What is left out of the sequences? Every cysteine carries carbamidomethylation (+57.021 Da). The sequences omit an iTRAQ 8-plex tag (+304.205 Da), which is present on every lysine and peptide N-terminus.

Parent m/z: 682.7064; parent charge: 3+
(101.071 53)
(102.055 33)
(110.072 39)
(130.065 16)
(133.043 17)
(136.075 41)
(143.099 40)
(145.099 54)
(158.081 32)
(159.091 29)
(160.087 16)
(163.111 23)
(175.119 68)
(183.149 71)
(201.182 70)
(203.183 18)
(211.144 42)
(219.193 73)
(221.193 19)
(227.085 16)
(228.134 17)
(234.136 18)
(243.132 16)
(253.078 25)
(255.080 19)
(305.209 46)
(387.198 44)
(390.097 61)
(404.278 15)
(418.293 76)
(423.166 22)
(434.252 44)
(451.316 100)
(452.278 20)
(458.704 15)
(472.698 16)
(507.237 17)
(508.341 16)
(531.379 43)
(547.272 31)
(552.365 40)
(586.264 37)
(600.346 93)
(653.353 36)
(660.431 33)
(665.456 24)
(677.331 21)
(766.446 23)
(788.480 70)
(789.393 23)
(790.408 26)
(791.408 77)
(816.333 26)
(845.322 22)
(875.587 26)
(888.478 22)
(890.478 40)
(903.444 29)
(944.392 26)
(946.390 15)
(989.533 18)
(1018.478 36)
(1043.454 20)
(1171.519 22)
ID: LLEQLQNSSEPVTQR
P(correct): 99%
Elemental formula: C80[13C]7H148N25[15N]O30 | Bond coverage: 7 of 14 | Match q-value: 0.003 | Source protein: Transaldolase (C7M84_011274, A0A3R7M947) | Residues: 259-273 | Species: Penaeus vannamei | Precursor neutral mass: 2045.097 Da | Order not fixed by the main ion series: L5-N7, S8-E10, P11-Q14
Peak assignments:
(101.071 53) "imm(Q)"
(102.055 33) "imm(E)"
(110.072 39) "?"
(130.065 16) "?"
(133.043 17) "?"
(136.075 41) "?"
(143.099 40) "?"
(145.099 54) "?"
(158.081 32) "?"
(159.091 29) "?"
(160.087 16) "?"
(163.111 23) "?"
(175.119 68) "y1"
(183.149 71) "?"
(201.182 70) "?"
(203.183 18) "?"
(211.144 42) "?"
(219.193 73) "?"
(221.193 19) "?"
(227.085 16) "?"
(228.134 17) "?"
(234.136 18) "?"
(243.132 16) "?"
(253.078 25) "?"
(255.080 19) "?"
(305.209 46) "?"
(387.198 44) "y3-NH3"
(390.097 61) "?"
(404.278 15) "?"
(418.293 76) "b1"
(423.166 22) "?"
(434.252 44) "?"
(451.316 100) "?"
(452.278 20) "?"
(458.704 15) "?"
(472.698 16) "?"
(507.237 17) "?"
(508.341 16) "?"
(531.379 43) "b2"
(547.272 31) "?"
(552.365 40) "?"
(586.264 37) "?"
(600.346 93) "y5"
(653.353 36) "?"
(660.431 33) "b3"
(665.456 24) "?"
(677.331 21) "?"
(766.446 23) "?"
(788.480 70) "b4"
(789.393 23) "?"
(790.408 26) "?"
(791.408 77) "?"
(816.333 26) "?"
(845.322 22) "?"
(875.587 26) "?"
(888.478 22) "?"
(890.478 40) "?"
(903.444 29) "y8"
(944.392 26) "?"
(946.390 15) "?"
(989.533 18) "?"
(1018.478 36) "?"
(1043.454 20) "?"
(1171.519 22) "?"

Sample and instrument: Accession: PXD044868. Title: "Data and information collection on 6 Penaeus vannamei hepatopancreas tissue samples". Sample origin: Penaeus vannamei. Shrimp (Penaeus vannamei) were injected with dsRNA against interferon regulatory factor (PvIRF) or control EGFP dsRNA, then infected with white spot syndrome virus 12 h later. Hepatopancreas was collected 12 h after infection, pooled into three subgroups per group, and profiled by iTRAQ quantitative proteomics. The protease here was trypsin. Data were collected on Q Exactive HF.